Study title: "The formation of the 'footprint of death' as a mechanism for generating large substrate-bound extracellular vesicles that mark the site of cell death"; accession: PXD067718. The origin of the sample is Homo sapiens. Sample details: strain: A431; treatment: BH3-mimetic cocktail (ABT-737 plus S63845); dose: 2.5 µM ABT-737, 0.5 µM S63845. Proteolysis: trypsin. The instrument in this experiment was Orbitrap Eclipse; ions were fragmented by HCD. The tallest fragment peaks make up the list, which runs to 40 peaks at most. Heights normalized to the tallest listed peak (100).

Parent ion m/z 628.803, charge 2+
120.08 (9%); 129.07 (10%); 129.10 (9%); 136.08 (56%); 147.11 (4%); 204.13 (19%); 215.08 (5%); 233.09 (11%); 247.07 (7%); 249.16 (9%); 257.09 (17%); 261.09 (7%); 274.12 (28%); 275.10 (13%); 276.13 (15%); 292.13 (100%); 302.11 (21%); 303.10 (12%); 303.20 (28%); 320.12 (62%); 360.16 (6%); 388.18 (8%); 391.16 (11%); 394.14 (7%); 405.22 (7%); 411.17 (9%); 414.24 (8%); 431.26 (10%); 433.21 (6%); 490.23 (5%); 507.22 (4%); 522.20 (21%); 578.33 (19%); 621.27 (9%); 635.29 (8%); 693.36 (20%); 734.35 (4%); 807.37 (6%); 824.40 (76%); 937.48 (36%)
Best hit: (+42.01)-NYIMDFQVGK [65%]
Neutral mass: 1255.591 Da
Fragment annotation:
120.08 (9%) <imm(F)>; 129.07 (10%) <a1>; 129.10 (9%) <y1-H2O>; 136.08 (56%) <imm(Y)>; 147.11 (4%) <y1>; 204.13 (19%) <y2>; 215.08 (5%) <?>; 233.09 (11%) <?>; 247.07 (7%) <internal MD>; 249.16 (9%) <?>; 257.09 (17%) <?>; 261.09 (7%) <?>; 274.12 (28%) <?>; 275.10 (13%) <?>; 276.13 (15%) <internal FQ>; 292.13 (100%) <a2>; 302.11 (21%) <b2-H2O>; 303.10 (12%) <b2-NH3>; 303.20 (28%) <y3>; 320.12 (62%) <b2>; 360.16 (6%) <internal IMD>; 388.18 (8%) <?>; 391.16 (11%) <internal DFQ>; 394.14 (7%) <internal MDF>; 405.22 (7%) <a3>; 411.17 (9%) <?>; 414.24 (8%) <y4-NH3>; 431.26 (10%) <y4>; 433.21 (6%) <b3>; 490.23 (5%) <internal DFQV>; 507.22 (4%) <?>; 522.20 (21%) <internal MDFQ>; 578.33 (19%) <y5>; 621.27 (9%) <?>; 635.29 (8%) <?>; 693.36 (20%) <y6>; 734.35 (4%) <?>; 807.37 (6%) <y7-NH3>; 824.40 (76%) <y7>; 937.48 (36%) <y8>